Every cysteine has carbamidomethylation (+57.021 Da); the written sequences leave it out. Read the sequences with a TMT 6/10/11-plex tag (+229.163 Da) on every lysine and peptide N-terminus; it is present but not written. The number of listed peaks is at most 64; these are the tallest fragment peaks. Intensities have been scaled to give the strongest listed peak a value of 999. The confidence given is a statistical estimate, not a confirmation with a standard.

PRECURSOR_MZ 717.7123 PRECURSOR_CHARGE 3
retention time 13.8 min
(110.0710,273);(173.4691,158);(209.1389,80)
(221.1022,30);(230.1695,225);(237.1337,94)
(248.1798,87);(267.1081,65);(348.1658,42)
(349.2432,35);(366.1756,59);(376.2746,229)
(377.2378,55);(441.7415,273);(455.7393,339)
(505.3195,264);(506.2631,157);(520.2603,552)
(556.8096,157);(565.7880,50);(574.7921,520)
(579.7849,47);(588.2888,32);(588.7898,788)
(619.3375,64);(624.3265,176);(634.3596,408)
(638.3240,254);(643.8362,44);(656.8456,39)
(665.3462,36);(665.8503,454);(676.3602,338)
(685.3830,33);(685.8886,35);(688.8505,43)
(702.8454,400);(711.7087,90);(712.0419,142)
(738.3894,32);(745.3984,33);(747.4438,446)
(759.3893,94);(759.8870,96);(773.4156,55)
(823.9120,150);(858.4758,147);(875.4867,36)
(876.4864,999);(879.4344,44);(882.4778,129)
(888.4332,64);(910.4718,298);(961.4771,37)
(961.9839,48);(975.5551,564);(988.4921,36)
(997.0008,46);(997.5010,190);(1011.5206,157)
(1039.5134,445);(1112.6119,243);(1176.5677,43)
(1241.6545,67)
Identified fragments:
110.0710 immonium H
209.1389 HV-CO internal
230.1695 tag ion
237.1337 HV internal
267.1081 HE internal
348.1658 EHV-H2O internal
349.2432 a1
366.1756 EHV internal
376.2746 y1
377.2378 b1
455.7393 b7++
505.3195 y2
520.2603 b8++
556.8096 y7++
579.7849 b9-H2O++
588.7898 b9++
619.3375 b4
634.3596 y3
638.3240 b10++
676.3602 b5
702.8454 b11++
711.7087 p-H2O+++
712.0419 p-NH3+++
738.3894 y10++
747.4438 y4
759.3893 b12++
759.8870 b12++ isotope
773.4156 b6
823.9120 b13++
858.4758 y5-H2O
876.4864 y5
882.4778 a7
888.4332 b14++
910.4718 b7
975.5551 y6
1011.5206 a8
1039.5134 b8
1112.6119 y7
1176.5677 b9
1241.6545 y8
Sequence: FQGGGPHEHVELEEK
Match confidence: 0.99
Elemental formula: C90[13C]8H149N23[15N]2O29; Theoretical neutral mass: 2150.1162 Da; Bond coverage: 12 of 14; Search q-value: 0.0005; Protein match: Uncharacterized protein (CTHT_0058440, G0SCU3); Precursor neutral mass: 2150.115 Da; Order not shown by the fragments: Q2-G4

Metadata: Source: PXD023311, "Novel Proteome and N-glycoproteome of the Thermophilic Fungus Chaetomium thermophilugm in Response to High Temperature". Species of origin: Thermochaetoides thermophila. Conditions of this sample: strain: CGMCC 3.17990; material: mycelium; medium: CCM medium; time: 3 days growth; temperature: 30, 50 and 55 °C mixed in one TMT set; fraction: 5. enzyme=trypsin. Spectra were recorded on Q Exactive Plus using HCD fragmentation.